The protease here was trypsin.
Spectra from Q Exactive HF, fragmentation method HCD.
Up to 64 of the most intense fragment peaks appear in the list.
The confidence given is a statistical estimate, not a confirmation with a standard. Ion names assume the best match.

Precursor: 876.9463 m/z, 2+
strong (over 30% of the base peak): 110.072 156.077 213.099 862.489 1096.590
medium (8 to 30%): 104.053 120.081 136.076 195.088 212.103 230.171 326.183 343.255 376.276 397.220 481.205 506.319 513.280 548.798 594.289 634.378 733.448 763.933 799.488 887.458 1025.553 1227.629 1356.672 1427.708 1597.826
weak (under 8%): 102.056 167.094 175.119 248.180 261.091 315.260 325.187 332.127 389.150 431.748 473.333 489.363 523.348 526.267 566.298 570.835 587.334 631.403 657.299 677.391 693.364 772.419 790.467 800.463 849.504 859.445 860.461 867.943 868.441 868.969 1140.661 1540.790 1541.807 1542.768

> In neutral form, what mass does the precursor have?
The m/z less the proton mass (1.00728), all multiplied by 2, is 1751.878 Da.

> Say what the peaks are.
{"156.077": "y1+ +H", "213.099": "y2+ +G", "326.183": "y3+ +I", "397.220": "y4+ +A", "526.267": "y5+ +E", "657.299": "y6+ +M", "343.255": "b1+ +[TMT6plex]-L", "506.319": "b2+ +Y", "634.378": "b3+ +Q", "733.448": "b4+ +V", "862.489": "b5+ +E", "1025.553": "b6+ +Y", "1096.590": "b7+ +A", "1227.629": "b8+ +M", "1356.672": "b9+ +E", "1427.708": "b10+ +A", "1540.790": "b11+ +I", "1597.826": "b12+ +G", "195.088": "y2-H2O+", "315.260": "a1+", "867.943": "prec-H2O++", "868.441": "prec-NH3++", "261.091": "int. ME", "332.127": "int. AME", "102.056": "imm E", "104.053": "imm M", "110.072": "imm H", "136.076": "imm Y", "230.171": "cleaved tag"}

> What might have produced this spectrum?
- [TMT6plex]-LYQVEYAMEAIGH - 0.99

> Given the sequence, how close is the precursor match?
Calculated m/z: 876.9451; error: +1.4 ppm.